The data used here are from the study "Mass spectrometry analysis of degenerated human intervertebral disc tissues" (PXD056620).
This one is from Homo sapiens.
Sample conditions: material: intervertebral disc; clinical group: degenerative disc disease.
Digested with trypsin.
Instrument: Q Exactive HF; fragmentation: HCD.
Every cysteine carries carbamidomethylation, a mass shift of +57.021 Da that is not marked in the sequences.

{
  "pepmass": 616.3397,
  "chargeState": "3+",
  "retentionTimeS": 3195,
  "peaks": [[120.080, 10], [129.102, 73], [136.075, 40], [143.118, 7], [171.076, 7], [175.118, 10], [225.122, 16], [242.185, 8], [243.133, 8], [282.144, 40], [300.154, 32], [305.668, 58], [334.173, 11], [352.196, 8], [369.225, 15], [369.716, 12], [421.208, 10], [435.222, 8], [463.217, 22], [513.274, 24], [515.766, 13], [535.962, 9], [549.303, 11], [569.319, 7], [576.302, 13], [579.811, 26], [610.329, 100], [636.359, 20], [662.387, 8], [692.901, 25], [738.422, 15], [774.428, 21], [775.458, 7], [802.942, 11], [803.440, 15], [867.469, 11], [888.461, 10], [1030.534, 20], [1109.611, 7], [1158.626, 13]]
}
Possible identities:
1. (+27.99)-ITGYIIKYEKPGSPPR (confidence 0.90)
Modified residues: formylation on the N-terminus | Molecular formula: C86H135N21O24 | Calculated monoisotopic mass: 1845.9989 Da | Intensity explained: 82% | Bonds covered: 12 of 15 | From protein: Fibronectin (FN1, P02751) | Protein's organism: Homo sapiens | Order not shown by the fragments: I1-T2, G12-S13
Interpreted peaks:
136.075 immonium Y
175.118 y1
225.122 b2-H2O
242.185 IK internal
243.133 b2
282.144 b3-H2O
300.154 b3
305.668 y6^2+
334.173 GYI internal
352.196 y3-NH3
369.225 y3
369.716 y7^2+
421.208 KYE internal
435.222 a4
463.217 b4
513.274 y5
515.766 y9^2+
549.303 KYEK internal
576.302 b5
579.811 y10^2+
610.329 y6
636.359 y11^2+
692.901 y12^2+
738.422 y7
774.428 y13^2+
802.942 y14^2+
803.440 y14^2+ 13C
867.469 y8
1030.534 y9
1158.626 y10